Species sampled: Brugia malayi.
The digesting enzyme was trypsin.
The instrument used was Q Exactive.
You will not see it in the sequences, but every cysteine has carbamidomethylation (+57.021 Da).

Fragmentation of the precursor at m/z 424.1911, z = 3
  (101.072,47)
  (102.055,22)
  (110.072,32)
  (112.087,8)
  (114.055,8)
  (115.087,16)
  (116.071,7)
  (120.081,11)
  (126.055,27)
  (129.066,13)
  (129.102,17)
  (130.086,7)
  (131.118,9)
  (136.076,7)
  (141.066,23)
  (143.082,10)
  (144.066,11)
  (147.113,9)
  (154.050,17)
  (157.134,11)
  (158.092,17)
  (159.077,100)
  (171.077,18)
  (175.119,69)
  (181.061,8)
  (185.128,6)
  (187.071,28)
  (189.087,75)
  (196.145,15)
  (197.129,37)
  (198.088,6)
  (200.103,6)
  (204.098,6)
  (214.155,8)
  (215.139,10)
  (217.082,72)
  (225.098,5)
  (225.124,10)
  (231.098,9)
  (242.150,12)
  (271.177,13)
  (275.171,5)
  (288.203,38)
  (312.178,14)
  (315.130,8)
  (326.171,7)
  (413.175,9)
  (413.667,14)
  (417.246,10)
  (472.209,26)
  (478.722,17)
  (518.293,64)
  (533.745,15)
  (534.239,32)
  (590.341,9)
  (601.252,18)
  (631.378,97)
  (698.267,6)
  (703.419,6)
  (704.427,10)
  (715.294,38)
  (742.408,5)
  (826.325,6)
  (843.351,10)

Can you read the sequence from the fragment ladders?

The neutral mass is 1269.551 Da for the 3+ precursor at m/z 424.1911.

y ions read from the C-terminal end; the starting point is water plus a proton (19.018):
y1 175.119: +156.101 = R
y2 312.178: +137.059 = H
y3 472.209: +160.031 = C(+57.02)
y4 601.252: +129.043 = E
y5 715.294: +114.042 = N
y6 843.351: +128.057 = Q
Beyond the last y ion, up to the whole peptide (MH+): 427.21 = an unassigned stretch

The b-ion series, read from the N-terminus, with a start of 1.007 (one proton):
b ion 187.071: +186.064 = a gap that may be W, or A + D, or E + G (this step gives no order)
b ion 315.130: +128.059 = Q

Between the cleavages of b 315.130 and y 843.351, by the precursor mass: 113.09 = L/I

That gives {186.064}QLQNECHR; these steps do not settle the rest. I and L are not distinguished.

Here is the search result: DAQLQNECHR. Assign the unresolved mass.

186.064 Da is DA, whose residues add up to 186.064.
Calculated mass 1269.552 Da; observed 1269.551 Da.

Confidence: 0.99
Matched peaks:
159.077  a2
175.119  y1
101.072  immonium Q
715.294  y5
534.239  y8-NH3^2
110.072  immonium H
187.071  b2
472.209  y3
102.055  immonium E
601.252  y4
478.722  y7^2
158.092  y1-NH3
533.745  y8-H2O^2
312.178  y2
413.667  y6-NH3^2
843.351  y6
413.175  y6-H2O^2
112.087  immonium R-NH3
315.130  b3
826.325  y6-NH3
698.267  y5-NH3